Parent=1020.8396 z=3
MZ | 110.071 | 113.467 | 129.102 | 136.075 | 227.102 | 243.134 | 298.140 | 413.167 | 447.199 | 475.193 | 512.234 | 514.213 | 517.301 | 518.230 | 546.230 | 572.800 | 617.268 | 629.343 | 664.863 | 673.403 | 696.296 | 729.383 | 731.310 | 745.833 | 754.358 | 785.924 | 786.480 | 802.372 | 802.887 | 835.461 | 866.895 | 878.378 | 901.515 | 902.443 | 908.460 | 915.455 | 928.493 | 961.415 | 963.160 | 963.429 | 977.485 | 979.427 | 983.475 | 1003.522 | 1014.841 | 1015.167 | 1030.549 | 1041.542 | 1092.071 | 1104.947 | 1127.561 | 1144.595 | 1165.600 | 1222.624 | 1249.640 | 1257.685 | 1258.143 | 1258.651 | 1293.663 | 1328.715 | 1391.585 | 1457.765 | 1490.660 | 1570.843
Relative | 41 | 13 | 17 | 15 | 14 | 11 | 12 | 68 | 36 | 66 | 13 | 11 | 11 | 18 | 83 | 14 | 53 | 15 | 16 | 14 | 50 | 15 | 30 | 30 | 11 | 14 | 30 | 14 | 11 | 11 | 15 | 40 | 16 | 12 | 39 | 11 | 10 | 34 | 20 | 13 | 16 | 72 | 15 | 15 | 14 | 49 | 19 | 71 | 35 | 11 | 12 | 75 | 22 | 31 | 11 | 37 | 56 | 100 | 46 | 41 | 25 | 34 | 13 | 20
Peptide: SSYHAANFTPEADVLEAINEDLRKAGEL - firm, 99%
Modified residues: none | Formula: C133H206N36O47 | Mass error: +4.4 ppm | Intensity explained: 89% | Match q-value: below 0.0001 | Source protein: Lipoyl synthase (lipA, B2UR33) | Residues: 285-312 | Organism: Akkermansia muciniphila | Precursor neutral mass: 3059.497 Da | Order not shown by the fragments: S1-Y3, P10-E11, A12-D13, K24-L28
Peak identities: 110.071 = immonium H; 136.075 = immonium Y; 227.102 = int(PE); 243.134 = y2-H2O; 298.140 = int(PEA); 413.167 = int(PEAD); 447.199 = a4; 475.193 = b4; 512.234 = int(PEADV); 517.301 = y5; 546.230 = b5; 572.800 = y10^2+; 617.268 = b6; 629.343 = y11^2+; 664.863 = y12^2+; 673.403 = y6; 696.296 = b13^2+; 729.383 = y13^2+; 731.310 = b7; 745.833 = b14^2+; 785.924 = y14^2+; 786.480 = y7; 802.372 = b15^2+; 835.461 = y15^2+; 866.895 = b16^2+; 878.378 = b8; 901.515 = y8; 908.460 = y25^3+; 928.493 = y17^2+; 961.415 = b9-H2O; 979.427 = b9; 1014.841 = parent-H2O^3+; 1015.167 = parent-NH3^3+; 1030.549 = y9; 1041.542 = y19^2+; 1092.071 = y20^2+; 1127.561 = y10-NH3; 1144.595 = y10; 1165.600 = y21^2+; 1222.624 = y22^2+; 1249.640 = y23-NH3^2+; 1257.685 = y11; 1258.143 = y23^2+; 1258.651 = y23^2+ M+1; 1293.663 = y24^2+; 1328.715 = y12; 1391.585 = b13; 1457.765 = y13; 1490.660 = b14; 1570.843 = y14

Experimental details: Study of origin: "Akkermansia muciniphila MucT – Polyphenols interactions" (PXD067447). Origin (species): Akkermansia muciniphila ATCC BAA-835. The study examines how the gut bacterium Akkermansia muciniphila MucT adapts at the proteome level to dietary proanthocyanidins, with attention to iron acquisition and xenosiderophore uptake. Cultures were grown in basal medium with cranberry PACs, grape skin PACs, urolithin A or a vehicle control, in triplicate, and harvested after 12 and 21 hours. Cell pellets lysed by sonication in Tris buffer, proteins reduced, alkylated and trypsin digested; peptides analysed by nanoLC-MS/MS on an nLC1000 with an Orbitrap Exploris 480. Conditions of this sample: strain: MucT (ATCC BAA-835); material: cells; medium: basal medium; treatment: vehicle control; time: 21 h. Proteolysis was carried out with trypsin. Fragmentation by HCD; spectra measured on Orbitrap Exploris 480.